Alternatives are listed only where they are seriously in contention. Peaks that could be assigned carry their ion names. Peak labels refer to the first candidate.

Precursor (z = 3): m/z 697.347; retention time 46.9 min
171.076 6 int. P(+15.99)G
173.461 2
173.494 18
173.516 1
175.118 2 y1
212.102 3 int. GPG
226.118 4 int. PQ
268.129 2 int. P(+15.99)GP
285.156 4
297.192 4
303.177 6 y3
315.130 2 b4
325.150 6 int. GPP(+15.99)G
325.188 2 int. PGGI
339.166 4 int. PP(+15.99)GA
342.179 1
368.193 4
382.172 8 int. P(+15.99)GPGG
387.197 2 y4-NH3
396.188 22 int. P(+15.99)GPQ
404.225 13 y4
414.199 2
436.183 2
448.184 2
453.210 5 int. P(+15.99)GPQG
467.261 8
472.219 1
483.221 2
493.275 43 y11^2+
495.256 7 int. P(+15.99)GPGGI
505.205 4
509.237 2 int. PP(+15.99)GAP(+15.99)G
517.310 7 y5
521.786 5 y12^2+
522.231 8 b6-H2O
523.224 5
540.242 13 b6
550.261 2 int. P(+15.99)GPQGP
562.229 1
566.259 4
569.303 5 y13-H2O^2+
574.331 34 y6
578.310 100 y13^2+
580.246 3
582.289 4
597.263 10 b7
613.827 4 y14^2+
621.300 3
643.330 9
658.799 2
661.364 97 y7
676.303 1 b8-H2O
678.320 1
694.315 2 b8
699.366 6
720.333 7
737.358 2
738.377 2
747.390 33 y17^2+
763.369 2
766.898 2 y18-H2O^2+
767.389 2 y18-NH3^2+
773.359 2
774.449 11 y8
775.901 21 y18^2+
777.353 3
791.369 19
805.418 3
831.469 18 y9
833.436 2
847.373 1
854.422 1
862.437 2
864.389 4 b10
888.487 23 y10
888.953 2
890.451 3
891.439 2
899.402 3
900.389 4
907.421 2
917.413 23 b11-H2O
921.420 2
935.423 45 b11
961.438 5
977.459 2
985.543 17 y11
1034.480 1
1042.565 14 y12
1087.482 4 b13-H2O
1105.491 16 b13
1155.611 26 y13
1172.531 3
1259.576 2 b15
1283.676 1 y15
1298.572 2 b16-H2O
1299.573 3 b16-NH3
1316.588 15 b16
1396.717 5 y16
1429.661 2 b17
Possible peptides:
* GSP(+15.99)GPQGPP(+15.99)GAP(+15.99)GPGGISGITGAR (75%)

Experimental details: The analysed material came from Sus scrofa. Sample details: material: vocal fold; treatment: native (not decellularized). The sample was digested using trypsin. Mass spectrometer: Orbitrap Fusion.